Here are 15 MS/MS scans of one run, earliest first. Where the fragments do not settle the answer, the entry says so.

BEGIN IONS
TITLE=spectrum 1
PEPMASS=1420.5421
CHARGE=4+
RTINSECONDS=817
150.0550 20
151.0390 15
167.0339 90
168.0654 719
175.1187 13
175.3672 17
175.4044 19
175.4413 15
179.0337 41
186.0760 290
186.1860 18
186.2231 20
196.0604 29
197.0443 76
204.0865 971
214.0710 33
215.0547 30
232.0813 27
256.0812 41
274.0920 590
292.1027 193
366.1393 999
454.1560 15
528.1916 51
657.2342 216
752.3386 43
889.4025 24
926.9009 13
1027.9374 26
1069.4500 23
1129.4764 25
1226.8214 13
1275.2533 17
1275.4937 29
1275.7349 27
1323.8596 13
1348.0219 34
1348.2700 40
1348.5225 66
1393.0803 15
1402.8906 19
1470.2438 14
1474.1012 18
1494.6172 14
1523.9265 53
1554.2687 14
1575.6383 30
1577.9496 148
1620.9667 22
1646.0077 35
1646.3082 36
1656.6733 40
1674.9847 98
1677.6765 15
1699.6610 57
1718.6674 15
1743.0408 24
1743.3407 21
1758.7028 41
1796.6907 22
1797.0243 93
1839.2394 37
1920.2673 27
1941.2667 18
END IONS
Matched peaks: nothing assigned
Suggested sequence: unidentified

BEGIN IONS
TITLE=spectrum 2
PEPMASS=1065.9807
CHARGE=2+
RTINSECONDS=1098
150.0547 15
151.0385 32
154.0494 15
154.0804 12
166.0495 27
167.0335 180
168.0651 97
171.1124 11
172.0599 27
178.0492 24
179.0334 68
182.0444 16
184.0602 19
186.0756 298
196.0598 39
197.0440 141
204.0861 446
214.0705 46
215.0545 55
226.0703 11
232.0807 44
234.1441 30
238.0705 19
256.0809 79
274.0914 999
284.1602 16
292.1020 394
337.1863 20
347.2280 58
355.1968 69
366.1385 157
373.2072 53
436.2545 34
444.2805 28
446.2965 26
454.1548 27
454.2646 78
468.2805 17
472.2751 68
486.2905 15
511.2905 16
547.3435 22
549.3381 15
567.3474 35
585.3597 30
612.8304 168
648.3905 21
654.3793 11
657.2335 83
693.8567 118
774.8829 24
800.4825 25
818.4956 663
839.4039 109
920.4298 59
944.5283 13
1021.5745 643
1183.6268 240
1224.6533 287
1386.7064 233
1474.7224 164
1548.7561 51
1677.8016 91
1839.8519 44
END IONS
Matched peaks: y2 = 234.1441; y3 = 347.2280; y4 = 446.2965; y5 = 547.3435; y6 = 648.3905; b2 = 171.1124; b4 = 373.2072; b5 = 472.2751; b6 = 585.3597; b4-H2O = 355.1968; b5-H2O = 454.2646; b6-H2O = 567.3474; b7-H2O = 654.3793; a5 = 444.2805; oxonium HexNAc-2H2O = 168.0651; oxonium HexNAc-H2O = 186.0756; oxonium HexNAc = 204.0861; oxonium NeuAc-H2O = 274.0914; oxonium NeuAc = 292.1020; oxonium HexHexNAc = 366.1385; Y1 2+ = 511.2905; oxonium HexHexNAcNeuAc = 657.2335; Y0 = 818.4956; Y1 = 1021.5745
Suggested sequence: VATTVISK plus O-linked sugar of composition HexNAc2Hex2NeuAc2 (+1312.455 Da), site not determined, strong, 90%

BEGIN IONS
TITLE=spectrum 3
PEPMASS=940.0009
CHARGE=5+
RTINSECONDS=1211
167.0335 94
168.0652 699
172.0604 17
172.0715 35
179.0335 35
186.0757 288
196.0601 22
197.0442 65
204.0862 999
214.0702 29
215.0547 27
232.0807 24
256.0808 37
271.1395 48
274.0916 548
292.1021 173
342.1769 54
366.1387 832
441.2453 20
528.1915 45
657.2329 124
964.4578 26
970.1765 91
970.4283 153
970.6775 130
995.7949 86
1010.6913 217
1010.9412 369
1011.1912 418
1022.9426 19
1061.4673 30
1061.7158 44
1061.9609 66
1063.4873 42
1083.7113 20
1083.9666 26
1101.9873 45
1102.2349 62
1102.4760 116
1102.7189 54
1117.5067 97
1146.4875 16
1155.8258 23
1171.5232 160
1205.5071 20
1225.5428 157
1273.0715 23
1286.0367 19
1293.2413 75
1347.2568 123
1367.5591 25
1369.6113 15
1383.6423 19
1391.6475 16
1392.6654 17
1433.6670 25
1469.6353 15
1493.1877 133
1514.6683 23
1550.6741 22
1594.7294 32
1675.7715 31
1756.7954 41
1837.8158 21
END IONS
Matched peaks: nothing assigned
Suggested sequence: no reliable match

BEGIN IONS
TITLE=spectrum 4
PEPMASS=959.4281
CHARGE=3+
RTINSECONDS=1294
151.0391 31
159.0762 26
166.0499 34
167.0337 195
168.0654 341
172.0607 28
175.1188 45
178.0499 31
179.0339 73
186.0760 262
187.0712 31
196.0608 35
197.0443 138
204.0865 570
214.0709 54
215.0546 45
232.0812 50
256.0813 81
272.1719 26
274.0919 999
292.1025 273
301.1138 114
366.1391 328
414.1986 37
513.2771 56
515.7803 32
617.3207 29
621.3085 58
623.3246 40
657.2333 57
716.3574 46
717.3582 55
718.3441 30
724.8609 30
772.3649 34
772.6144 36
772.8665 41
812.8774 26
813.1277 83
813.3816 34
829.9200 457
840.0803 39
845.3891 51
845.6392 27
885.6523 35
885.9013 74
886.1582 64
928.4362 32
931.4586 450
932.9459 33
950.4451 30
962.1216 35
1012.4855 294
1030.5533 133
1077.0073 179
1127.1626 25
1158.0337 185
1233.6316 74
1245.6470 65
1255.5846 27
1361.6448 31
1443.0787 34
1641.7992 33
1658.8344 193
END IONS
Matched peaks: y1 = 175.1188; y9 = 1030.5533; y9 2+ = 515.7803; y11 = 1245.6470; y11 2+ = 623.3246; b2 = 187.0712; b3 = 301.1138; b4 = 414.1986; a2 = 159.0762; oxonium HexNAc-2H2O = 168.0654; oxonium HexNAc-H2O = 186.0760; oxonium HexNAc = 204.0865; oxonium HexHexNAc = 366.1391; Y1 3+ = 621.3085; Y0 2+ = 829.9200; Y1 2+ = 931.4586; Y0 = 1658.8344
Suggested sequence: DANISQPETTKEGLR with an N-glycan of about 1216 Da, composition not settled, taking the precursor as the M+1 isotope peak, strong, 90%

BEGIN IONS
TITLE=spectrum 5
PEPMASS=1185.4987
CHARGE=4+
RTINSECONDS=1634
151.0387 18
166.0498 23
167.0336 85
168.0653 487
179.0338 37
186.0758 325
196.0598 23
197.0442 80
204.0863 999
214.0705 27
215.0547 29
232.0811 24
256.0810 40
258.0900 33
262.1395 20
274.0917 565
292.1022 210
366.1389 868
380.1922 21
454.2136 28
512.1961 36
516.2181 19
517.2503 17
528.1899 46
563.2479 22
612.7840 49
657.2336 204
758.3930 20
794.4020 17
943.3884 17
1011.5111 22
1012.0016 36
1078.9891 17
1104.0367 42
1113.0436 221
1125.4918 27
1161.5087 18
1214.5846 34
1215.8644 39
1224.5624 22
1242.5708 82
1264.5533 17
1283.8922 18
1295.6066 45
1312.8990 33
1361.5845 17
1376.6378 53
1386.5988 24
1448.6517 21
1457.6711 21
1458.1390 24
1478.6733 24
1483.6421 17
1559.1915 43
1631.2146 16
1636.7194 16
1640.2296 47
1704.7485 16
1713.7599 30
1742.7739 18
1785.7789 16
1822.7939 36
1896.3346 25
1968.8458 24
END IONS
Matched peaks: y2 = 262.1395; y7 = 794.4020; b3 = 380.1922; b4 = 517.2503; b6 = 758.3930; oxonium HexNAc-2H2O = 168.0653; oxonium HexNAc-H2O = 186.0758; oxonium HexNAc = 204.0863; oxonium NeuAc-H2O = 274.0917; oxonium NeuAc = 292.1022; oxonium HexHexNAc = 366.1389; oxonium HexHexNAcFuc = 512.1961; oxonium Hex2HexNAc = 528.1899; oxonium HexHexNAcNeuAc = 657.2336; Y0 2+ = 1011.5111; Y1 2+ = 1113.0436; Y2 2+ = 1214.5846; Y3 2+ = 1295.6066; Y4 2+ = 1376.6378; Y5 2+ = 1457.6711
Suggested sequence: ELHHLQEQN[Glycan:HexNAc5Hex6Fuc1NeuAc2]VSNAFLDK with an M+1 precursor, strong, 90%

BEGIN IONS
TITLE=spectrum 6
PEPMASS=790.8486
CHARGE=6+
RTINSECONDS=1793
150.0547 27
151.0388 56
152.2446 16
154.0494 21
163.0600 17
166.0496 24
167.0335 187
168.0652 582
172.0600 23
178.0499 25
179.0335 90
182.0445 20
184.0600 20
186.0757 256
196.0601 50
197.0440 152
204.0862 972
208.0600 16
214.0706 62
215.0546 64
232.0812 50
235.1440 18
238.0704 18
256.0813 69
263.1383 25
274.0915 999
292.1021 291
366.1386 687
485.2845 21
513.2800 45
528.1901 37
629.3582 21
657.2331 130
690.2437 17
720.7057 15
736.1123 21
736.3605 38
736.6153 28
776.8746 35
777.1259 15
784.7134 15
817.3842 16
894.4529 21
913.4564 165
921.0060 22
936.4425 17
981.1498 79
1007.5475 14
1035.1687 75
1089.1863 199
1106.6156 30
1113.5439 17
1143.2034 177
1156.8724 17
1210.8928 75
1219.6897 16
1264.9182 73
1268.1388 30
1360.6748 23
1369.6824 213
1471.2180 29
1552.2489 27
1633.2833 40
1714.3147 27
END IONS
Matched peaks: y8 = 936.4425; y18 3+ = 720.7057; b2 = 263.1383; b4 = 513.2800; b7 = 894.4529; b8 = 1007.5475; b9 = 1106.6156; b10 = 1219.6897; a2 = 235.1440; a4 = 485.2845; oxonium HexNAc-2H2O = 168.0652; oxonium HexNAc-H2O = 186.0757; oxonium HexNAc = 204.0862; oxonium NeuAc-H2O = 274.0915; oxonium NeuAc = 292.1021; oxonium HexHexNAc = 366.1386; oxonium Hex2HexNAc = 528.1901; oxonium HexHexNAcNeuAc = 657.2331; Y2 4+ = 736.1123; Y1 3+ = 913.4564; Y2 3+ = 981.1498; Y3 3+ = 1035.1687; Y4 3+ = 1089.1863; Y5 3+ = 1143.2034; Y0 2+ = 1268.1388; Y1 2+ = 1369.6824; Y2 2+ = 1471.2180; Y3 2+ = 1552.2489; Y4 2+ = 1633.2833; Y5 2+ = 1714.3147; Y2 4+ M+1 = 736.3605; Y2 4+ M+2 = 736.6153
Suggested sequence: VYIHPFHLVIHN[Glycan:HexNAc4Hex5NeuAc2]ESTC[Carbamidomethyl]EQLAK, strong, 90%

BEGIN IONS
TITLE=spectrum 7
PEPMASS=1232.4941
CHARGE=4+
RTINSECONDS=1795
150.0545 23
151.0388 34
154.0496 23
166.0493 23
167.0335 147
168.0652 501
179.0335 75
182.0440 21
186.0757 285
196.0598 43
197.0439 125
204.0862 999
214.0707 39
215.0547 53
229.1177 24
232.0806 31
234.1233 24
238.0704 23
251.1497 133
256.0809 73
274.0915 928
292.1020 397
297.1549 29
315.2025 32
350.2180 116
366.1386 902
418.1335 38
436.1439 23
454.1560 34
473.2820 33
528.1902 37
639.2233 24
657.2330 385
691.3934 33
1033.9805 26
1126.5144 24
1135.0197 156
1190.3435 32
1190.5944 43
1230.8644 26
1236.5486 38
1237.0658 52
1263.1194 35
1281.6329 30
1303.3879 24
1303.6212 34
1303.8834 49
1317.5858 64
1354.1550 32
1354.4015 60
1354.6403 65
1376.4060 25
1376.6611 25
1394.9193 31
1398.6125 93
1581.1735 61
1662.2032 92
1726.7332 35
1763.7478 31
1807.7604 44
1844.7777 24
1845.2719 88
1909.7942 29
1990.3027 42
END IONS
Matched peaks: nothing assigned
Suggested sequence: no confident match

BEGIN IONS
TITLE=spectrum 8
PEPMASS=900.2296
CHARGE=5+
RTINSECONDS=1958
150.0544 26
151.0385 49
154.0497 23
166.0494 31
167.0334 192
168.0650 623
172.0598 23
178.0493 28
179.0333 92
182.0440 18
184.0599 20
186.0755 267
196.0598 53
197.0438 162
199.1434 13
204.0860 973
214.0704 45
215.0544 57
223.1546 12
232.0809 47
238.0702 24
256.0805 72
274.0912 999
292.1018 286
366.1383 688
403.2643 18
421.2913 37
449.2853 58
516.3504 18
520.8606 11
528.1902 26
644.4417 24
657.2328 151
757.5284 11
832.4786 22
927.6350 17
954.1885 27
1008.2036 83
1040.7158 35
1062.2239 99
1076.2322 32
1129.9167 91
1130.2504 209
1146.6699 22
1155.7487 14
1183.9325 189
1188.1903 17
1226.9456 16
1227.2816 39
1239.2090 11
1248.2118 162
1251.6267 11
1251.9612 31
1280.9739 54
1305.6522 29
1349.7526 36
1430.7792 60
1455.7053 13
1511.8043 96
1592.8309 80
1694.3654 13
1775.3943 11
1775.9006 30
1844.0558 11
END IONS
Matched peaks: y3 = 403.2643; y4 = 516.3504; y5 = 644.4417; y6 = 757.5284; y8 = 927.6350; y9 = 1040.7158; y9 2+ = 520.8606; y10 = 1155.7487; y16 = 1844.0558; b2 = 199.1434; b4 = 449.2853; a4 = 421.2913; oxonium HexNAc-2H2O = 168.0650; oxonium HexNAc-H2O = 186.0755; oxonium HexNAc = 204.0860; oxonium NeuAc-H2O = 274.0912; oxonium NeuAc = 292.1018; oxonium HexHexNAc = 366.1383; oxonium Hex2HexNAc = 528.1902; oxonium HexHexNAcNeuAc = 657.2328; Y1 3+ = 832.4786; Y3 3+ = 954.1885; Y4 3+ = 1008.2036; Y5 3+ = 1062.2239; Y0 2+ = 1146.6699; Y1 2+ = 1248.2118; Y2 2+ = 1349.7526; Y3 2+ = 1430.7792; Y4 2+ = 1511.8043; Y5 2+ = 1592.8309
Suggested sequence: VVLHPN[Glycan:HexNAc4Hex5NeuAc2]YSQVDIGLIKLKQK, strong, 90%

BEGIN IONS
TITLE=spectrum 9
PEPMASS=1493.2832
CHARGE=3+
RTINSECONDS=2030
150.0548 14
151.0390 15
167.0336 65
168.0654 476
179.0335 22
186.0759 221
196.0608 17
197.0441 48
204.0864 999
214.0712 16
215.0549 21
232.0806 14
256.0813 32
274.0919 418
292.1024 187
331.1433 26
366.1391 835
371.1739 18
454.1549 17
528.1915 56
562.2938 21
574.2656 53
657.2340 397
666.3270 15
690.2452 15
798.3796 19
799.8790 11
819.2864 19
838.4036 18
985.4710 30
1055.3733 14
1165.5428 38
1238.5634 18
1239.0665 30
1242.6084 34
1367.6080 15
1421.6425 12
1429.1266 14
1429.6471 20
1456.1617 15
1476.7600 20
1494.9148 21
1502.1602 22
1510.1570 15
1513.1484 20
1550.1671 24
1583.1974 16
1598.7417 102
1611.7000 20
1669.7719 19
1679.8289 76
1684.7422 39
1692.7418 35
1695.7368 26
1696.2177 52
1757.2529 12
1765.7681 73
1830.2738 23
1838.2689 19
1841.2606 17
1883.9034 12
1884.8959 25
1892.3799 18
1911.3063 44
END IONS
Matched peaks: y5 = 562.2938; y7 = 838.4036; y8 = 985.4710; y11 = 1242.6084; y15 = 1598.7417; y15 2+ = 799.8790; y16 = 1669.7719; y18 = 1883.9034; oxonium HexNAc-2H2O = 168.0654; oxonium HexNAc-H2O = 186.0759; oxonium HexNAc = 204.0864; oxonium NeuAc-H2O = 274.0919; oxonium NeuAc = 292.1024; oxonium HexHexNAc = 366.1391; oxonium Hex2HexNAc = 528.1915; oxonium HexHexNAcNeuAc = 657.2340; Y1 2+ = 1165.5428; Y1+Fuc 2+ = 1238.5634; Y4 2+ = 1429.1266; Y5 2+ = 1510.1570; Y1+Fuc 2+ M+1 = 1239.0665; y18 M+1 = 1884.8959
Suggested sequence: EN[Glycan:HexNAc4Hex5Fuc1NeuAc2]LTAPGSDSAVFFEQGTTR, strong, 90%

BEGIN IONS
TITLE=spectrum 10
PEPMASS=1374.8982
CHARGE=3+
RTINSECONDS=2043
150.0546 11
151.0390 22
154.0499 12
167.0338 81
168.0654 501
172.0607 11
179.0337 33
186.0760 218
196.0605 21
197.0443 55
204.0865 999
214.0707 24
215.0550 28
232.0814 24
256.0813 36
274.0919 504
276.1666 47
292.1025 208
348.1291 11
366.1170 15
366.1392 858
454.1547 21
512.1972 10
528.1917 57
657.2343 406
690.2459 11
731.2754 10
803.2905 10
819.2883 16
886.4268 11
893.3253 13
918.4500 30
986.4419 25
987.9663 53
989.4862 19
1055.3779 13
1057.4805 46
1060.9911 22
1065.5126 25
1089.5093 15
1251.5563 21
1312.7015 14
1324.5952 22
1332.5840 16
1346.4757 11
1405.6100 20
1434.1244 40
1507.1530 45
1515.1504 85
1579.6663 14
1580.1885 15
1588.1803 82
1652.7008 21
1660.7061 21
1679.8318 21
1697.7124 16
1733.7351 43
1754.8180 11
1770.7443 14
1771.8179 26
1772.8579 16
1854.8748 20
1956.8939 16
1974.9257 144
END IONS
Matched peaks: y2 = 276.1666; b8 = 986.4419; b9 = 1057.4805; oxonium HexNAc-2H2O = 168.0654; oxonium HexNAc-H2O = 186.0760; oxonium HexNAc = 204.0865; oxonium NeuAc-H2O = 274.0919; oxonium NeuAc = 292.1025; oxonium HexHexNAc = 366.1392; oxonium HexHexNAcFuc = 512.1972; oxonium Hex2HexNAc = 528.1917; oxonium HexHexNAcNeuAc = 657.2343; Y0 2+ = 886.4268; Y1 2+ = 987.9663; Y1+Fuc 2+ = 1060.9911; Y2 2+ = 1089.5093; Y4 2+ = 1251.5563; Y5 2+ = 1332.5840; Y0 = 1771.8179; Y1 = 1974.9257
Suggested sequence: VC[Carbamidomethyl]QDC[Carbamidomethyl]PLLAPLN[Glycan:HexNAc4Hex5Fuc1NeuAc2]DTR, strong, 90%

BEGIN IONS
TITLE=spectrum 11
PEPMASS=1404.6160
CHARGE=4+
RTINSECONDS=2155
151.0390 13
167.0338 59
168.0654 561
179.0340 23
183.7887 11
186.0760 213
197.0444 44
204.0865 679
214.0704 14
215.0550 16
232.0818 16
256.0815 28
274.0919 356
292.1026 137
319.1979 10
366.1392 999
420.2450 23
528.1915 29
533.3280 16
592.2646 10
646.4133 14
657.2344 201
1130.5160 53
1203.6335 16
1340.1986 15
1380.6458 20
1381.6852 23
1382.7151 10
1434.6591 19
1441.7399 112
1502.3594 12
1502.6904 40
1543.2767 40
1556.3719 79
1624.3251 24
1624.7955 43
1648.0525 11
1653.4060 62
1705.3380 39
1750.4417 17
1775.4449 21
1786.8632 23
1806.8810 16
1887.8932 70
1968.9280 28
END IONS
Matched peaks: y3 = 319.1979; y4 = 420.2450; y5 = 533.3280; y6 = 646.4133; y10 = 1203.6335; b5 = 592.2646; oxonium HexNAc-2H2O = 168.0654; oxonium HexNAc-H2O = 186.0760; oxonium HexNAc = 204.0865; oxonium NeuAc-H2O = 274.0919; oxonium NeuAc = 292.1026; oxonium HexHexNAc = 366.1392; oxonium Hex2HexNAc = 528.1915; oxonium HexHexNAcNeuAc = 657.2344; Y0 2+ = 1340.1986; Y1 2+ = 1441.7399; Y2 2+ = 1543.2767; Y4 2+ = 1705.3380
Suggested sequence: MVSHHN[Glycan:HexNAc6Hex7NeuAc2]LTTGATLINEQWLLTTAK with an M+1 precursor, strong, 90%

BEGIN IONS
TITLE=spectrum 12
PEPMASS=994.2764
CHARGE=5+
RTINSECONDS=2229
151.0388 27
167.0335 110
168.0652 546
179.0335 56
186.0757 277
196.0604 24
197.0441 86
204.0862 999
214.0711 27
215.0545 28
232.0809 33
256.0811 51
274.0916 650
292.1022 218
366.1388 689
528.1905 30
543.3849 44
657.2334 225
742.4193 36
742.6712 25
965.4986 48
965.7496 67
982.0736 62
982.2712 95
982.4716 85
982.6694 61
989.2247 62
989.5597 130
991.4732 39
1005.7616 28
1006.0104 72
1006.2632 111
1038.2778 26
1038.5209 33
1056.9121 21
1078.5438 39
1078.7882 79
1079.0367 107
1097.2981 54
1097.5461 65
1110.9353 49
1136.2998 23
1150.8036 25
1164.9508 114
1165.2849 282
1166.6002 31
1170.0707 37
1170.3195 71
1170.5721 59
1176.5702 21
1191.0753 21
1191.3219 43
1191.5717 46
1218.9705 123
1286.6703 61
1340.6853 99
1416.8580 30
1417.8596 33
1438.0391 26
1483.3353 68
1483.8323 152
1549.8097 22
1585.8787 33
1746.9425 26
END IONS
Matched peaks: nothing assigned
Suggested sequence: no confident match

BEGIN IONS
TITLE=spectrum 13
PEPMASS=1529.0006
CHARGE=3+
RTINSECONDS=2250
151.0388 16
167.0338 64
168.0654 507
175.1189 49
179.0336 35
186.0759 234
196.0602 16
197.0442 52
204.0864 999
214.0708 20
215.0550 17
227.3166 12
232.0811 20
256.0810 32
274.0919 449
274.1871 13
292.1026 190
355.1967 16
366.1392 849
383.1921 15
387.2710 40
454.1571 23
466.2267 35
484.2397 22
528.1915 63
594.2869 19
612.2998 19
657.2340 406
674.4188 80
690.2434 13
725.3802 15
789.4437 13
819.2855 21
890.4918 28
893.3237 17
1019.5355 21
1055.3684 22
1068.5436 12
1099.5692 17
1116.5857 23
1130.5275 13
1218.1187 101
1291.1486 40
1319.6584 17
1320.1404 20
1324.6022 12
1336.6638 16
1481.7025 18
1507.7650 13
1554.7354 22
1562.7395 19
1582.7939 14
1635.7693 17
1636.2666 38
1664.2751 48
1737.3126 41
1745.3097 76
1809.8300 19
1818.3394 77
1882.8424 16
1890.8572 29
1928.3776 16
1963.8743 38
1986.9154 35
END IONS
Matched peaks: y1 = 175.1189; y2 = 274.1871; y3 = 387.2710; y6 = 674.4188; y7 = 789.4437; y8 = 890.4918; y9 = 1019.5355; y13 = 1507.7650; b6 = 612.2998; b7 = 725.3802; b10 = 1099.5692; b6-H2O = 594.2869; oxonium HexNAc-2H2O = 168.0654; oxonium HexNAc-H2O = 186.0759; oxonium HexNAc = 204.0864; oxonium NeuAc-H2O = 274.0919; oxonium NeuAc = 292.1026; oxonium HexHexNAc = 366.1392; oxonium Hex2HexNAc = 528.1915; oxonium HexHexNAcNeuAc = 657.2340; Y0 2+ = 1116.5857; Y1 2+ = 1218.1187; Y1+Fuc 2+ = 1291.1486; Y2 2+ = 1319.6584; Y4 2+ = 1481.7025; Y5 2+ = 1562.7395
Suggested sequence: LDAPTNLQFVN[Glycan:HexNAc4Hex5Fuc1NeuAc2]ETDSTVLVR with an M+2 precursor, strong, 90%

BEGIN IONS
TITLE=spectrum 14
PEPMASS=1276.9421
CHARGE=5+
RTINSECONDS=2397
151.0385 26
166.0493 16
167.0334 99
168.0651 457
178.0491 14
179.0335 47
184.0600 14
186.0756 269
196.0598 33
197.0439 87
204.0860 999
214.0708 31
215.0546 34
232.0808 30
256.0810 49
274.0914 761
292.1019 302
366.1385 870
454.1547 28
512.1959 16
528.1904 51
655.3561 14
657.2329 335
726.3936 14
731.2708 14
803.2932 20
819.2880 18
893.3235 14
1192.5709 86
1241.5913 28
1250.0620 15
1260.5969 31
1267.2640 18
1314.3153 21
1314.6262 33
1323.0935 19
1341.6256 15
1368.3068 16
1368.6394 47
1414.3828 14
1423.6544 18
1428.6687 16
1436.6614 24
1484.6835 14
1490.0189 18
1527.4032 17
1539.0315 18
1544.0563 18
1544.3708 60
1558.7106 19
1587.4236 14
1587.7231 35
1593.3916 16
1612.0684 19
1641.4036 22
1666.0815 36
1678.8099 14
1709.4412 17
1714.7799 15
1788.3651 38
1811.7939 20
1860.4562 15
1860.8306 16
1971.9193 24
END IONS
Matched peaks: nothing assigned
Suggested sequence: unassigned

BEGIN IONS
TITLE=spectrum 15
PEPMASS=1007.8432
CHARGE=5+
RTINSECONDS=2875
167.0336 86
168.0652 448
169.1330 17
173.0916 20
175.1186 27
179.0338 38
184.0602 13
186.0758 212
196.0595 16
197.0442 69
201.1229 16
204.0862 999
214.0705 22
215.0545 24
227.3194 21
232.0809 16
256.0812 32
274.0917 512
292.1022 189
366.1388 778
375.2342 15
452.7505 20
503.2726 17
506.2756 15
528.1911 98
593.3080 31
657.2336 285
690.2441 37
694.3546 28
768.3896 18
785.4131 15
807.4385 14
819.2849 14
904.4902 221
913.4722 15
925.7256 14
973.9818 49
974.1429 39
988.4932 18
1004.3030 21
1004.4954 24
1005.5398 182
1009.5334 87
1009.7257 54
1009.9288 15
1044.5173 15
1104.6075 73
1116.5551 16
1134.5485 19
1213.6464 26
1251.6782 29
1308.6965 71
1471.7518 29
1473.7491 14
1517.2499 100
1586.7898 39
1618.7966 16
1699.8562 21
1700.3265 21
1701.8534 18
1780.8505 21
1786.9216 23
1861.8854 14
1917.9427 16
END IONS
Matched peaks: y1 = 175.1186; y3 = 375.2342; y4 = 506.2756; y5 = 593.3080; y6 = 694.3546; y7 = 807.4385; y8 = 904.4902; y8 2+ = 452.7505; y9 = 1005.5398; y9 2+ = 503.2726; y10 = 1104.6075; y11 = 1251.6782; y12 = 1308.6965; y13 = 1471.7518; y14 = 1586.7898; y15 = 1699.8562; y17 = 1917.9427; b8 = 785.4131; b9 = 913.4722; b10 = 1044.5173; b8-NH3 = 768.3896; oxonium HexNAc-2H2O = 168.0652; oxonium HexNAc-H2O = 186.0758; oxonium HexNAc = 204.0862; oxonium NeuAc-H2O = 274.0917; oxonium NeuAc = 292.1022; oxonium HexHexNAc = 366.1388; oxonium Hex2HexNAc = 528.1911; oxonium HexHexNAcNeuAc = 657.2336; Y1 2+ = 1517.2499; Y2 2+ = 1618.7966; Y4 2+ = 1780.8505; int. LS = 201.1229
Suggested sequence: AN[Glycan:HexNAc4Hex5NeuAc2]LSSQALQMSLDYGFVTPLTSMSIR, strong, 90%

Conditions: The sample: material: plasma. The protease used was trypsin. Ion dissociation was performed by HCD.